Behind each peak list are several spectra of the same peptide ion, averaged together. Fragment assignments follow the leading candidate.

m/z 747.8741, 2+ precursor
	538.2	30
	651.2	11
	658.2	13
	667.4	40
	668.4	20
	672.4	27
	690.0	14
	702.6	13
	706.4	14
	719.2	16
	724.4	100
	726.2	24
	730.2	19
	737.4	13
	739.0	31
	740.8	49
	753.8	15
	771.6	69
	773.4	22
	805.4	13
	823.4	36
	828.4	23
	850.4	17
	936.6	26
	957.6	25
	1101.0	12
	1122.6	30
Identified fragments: 538.2 is y4 | 667.4 is y5 | 724.4 is y6 | 823.4 is y7 | 936.6 is y8 | 1122.6 is y9 | 672.4 is b6 | 771.6 is b7 | 828.4 is b8 | 957.6 is b9 | 706.4 is y6-H2O | 805.4 is y7-H2O | 739.0 is precursor-H2O++ | 668.4 is y5 13C
Candidate: GAMIWIVGEYAER [99%]
Theoretical neutral mass: 1493.7337 Da
Share of listed intensity explained: 67%
Cleavages seen: 6 of 12

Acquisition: The sample derives from Danio rerio. Precursors were fragmented using CID. Expect fragment mass errors of up to 0.5 m/z.